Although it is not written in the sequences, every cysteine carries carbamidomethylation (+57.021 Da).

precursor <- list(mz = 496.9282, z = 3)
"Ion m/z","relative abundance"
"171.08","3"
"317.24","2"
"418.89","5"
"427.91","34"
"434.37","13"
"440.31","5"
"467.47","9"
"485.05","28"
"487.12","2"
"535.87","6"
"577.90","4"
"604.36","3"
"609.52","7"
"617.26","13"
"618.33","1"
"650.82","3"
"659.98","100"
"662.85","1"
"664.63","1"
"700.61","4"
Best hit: AVTFTDLHTADGLK
Chance of being right: 99%
Other candidates: none found
Modified residues: none
Molecular formula: C66H105N17O22
Explained intensity: 98%
Measured neutral mass: 1487.763 Da
Residues the ladder does not order: A1-V2, T5-D6, L7-H8, T9-D11, G12-K14
Ions assigned: 317.24 -> y3 | 604.36 -> y6 | 427.91 -> y8++ | 535.87 -> y10++ | 609.52 -> y11++ | 659.98 -> y12++ | 440.31 -> y12+++ | 171.08 -> b2 | 418.89 -> y8-H2O++ | 650.82 -> y12-H2O++ | 700.61 -> y13-H2O++ | 467.47 -> y13-H2O+++ | 617.26 -> b6-H2O | 577.90 -> b11-H2O++ | 434.37 -> b8-H2O++ or y12-H2O+++ | 485.05 -> y9++ or b9-H2O++ | 618.33 -> b6-H2O iso1

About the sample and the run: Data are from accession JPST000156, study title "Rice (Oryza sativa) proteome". The sample is from Oryza sativa. Enzyme used for proteolysis: trypsin. Instrument of acquisition: LTQ Orbitrap. MS2 resolution: low (0.5 m/z tolerance).